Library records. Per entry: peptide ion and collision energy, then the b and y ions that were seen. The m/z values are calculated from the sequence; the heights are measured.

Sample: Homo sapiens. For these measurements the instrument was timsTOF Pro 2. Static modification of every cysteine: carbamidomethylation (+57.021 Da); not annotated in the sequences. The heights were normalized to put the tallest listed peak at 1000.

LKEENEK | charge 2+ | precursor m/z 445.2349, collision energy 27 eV
(242.186, 704) b2,
(276.155, 220) y2,
(371.229, 365) b3,
(390.198, 687) y3,
(500.271, 525) b4,
(519.241, 407) y4,
(648.284, 1000) y5,
(743.357, 93) b6,
(776.378, 559) y6

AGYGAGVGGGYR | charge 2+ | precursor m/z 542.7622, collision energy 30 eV
(292.129, 429) b3,
(338.182, 119) y2,
(349.151, 358) b4,
(395.204, 49) y3,
(420.188, 115) b5,
(452.225, 133) y4,
(477.209, 89) b6,
(509.247, 376) y5,
(576.278, 146) b7,
(608.315, 248) y6,
(665.337, 1000) y7,
(690.321, 159) b9,
(736.374, 469) y8,
(793.395, 717) y9,
(956.458, 97) y10

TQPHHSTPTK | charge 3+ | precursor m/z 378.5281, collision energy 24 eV
(248.160, 284) y2,
(327.166, 136) b3,
(335.680, 426) y6++,
(345.213, 278) y3,
(404.209, 389) y7++,
(446.261, 599) y4,
(452.735, 1000) y8++,
(464.225, 161) b4,
(533.293, 370) y5,
(670.352, 370) y6,
(807.411, 136) y7,
(904.464, 210) y8

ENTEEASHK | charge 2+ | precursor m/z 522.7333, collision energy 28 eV
(442.241, 1000) y4,
(474.183, 837) b4,
(571.283, 898) y5,
(700.326, 428) y6,
(801.374, 490) y7

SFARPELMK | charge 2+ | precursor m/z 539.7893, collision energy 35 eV
(235.108, 253) b2,
(278.153, 219) y2,
(306.145, 274) b3,
(391.237, 42) y3,
(462.246, 312) b4,
(559.299, 110) b5,
(617.333, 105) y5,
(688.341, 1000) b6,
(773.434, 384) y6,
(801.425, 388) b7,
(844.471, 203) y7,
(932.466, 160) b8,
(991.539, 97) y8

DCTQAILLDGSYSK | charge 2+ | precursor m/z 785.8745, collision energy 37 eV
(276.065, 342) b2,
(377.113, 712) b3,
(397.208, 306) y3,
(484.240, 90) y4,
(505.171, 315) b4,
(541.262, 360) y5,
(576.208, 829) b5,
(656.289, 1000) y6,
(689.292, 423) b6,
(769.373, 622) y7,
(802.376, 577) b7,
(882.457, 432) y8,
(995.541, 522) y9,
(1066.578, 324) y10,
(1087.509, 90) b10,
(1194.636, 378) y11

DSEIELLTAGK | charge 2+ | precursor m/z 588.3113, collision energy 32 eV
(204.134, 26) y2,
(275.171, 194) y3,
(332.109, 321) b3,
(376.219, 570) y4,
(445.193, 157) b4,
(489.303, 240) y5,
(574.235, 185) b5,
(602.387, 419) y6,
(687.320, 155) b6,
(731.430, 1000) y7,
(844.514, 208) y8,
(973.556, 151) y9

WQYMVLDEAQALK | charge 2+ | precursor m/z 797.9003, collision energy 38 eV
(315.145, 1000) b2,
(331.234, 534) y3,
(459.293, 93) y4,
(478.208, 932) b3,
(530.330, 229) y5,
(609.249, 212) b4,
(659.372, 415) y6,
(708.317, 297) b5,
(774.399, 313) y7,
(887.483, 652) y8,
(986.552, 127) y9,
(1117.592, 356) y10,
(1136.508, 203) b9,
(1280.656, 178) y11,
(1408.714, 93) y12

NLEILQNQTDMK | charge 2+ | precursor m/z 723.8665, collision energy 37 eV
(228.134, 96) b2,
(357.177, 1000) b3,
(393.180, 269) y3,
(470.261, 577) b4,
(494.228, 404) y4,
(583.345, 385) b5,
(622.286, 96) y5,
(711.404, 269) b6,
(736.329, 721) y6,
(825.446, 279) b7,
(864.388, 721) y7,
(977.472, 664) y8,
(1090.556, 231) y9,
(1219.599, 96) y10

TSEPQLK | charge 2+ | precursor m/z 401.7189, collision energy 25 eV
(260.197, 318) y2,
(388.255, 351) y3,
(485.308, 1000) y4,
(614.351, 318) y5,
(701.383, 344) y6